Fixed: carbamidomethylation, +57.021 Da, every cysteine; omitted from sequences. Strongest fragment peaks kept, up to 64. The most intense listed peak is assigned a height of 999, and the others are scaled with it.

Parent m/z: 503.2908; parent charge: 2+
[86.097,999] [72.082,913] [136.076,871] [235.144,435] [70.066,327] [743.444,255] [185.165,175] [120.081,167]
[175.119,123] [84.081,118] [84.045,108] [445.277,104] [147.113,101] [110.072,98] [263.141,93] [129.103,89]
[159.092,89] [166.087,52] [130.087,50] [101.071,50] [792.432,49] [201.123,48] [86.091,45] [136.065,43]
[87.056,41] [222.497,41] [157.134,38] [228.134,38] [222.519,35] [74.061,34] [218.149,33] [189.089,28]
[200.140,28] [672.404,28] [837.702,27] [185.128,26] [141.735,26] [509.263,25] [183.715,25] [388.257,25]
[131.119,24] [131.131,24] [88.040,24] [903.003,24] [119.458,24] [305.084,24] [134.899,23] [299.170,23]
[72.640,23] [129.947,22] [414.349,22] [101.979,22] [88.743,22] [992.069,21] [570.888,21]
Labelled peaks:
72.082,imm V
84.081,imm K-NH3
86.097,imm L/I
87.056,imm N
129.103,y1-H2O
130.087,y1-NH3
136.076,imm Y
147.113,y1
157.134,int LA-CO
185.128,int LA
200.140,y2-H2O
201.123,y2-NH3
218.149,y2
228.134,int NL
235.144,a2
263.141,b2
299.170,int ANL
388.257,y4
445.277,y5
672.404,y7
743.444,y8
Shortlist:
* VYANLGGLAK, high
Elemental formula: C46H76N12O13
Theoretical neutral mass: 1004.5655 Da
Precursor mass error: +1.6 ppm
Explained intensity: 70%

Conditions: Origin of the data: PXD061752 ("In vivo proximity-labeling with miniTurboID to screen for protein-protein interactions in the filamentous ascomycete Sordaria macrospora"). The analysed material came from Sordaria macrospora. Mycelium grown 3 days in BMM, biotin pulse; lysis, Strep-Tactin affinity capture of biotinylated proteins, SDS-PAGE, in-gel trypsin digestion, C18 StageTips; nanoLC C18 on Q Exactive HF, data-dependent top10 HCD; MaxQuant LFQ. The digesting enzyme was trypsin. Instrument of acquisition: Q Exactive HF. The software merged each recognised isotope cluster into one peak at charge 1.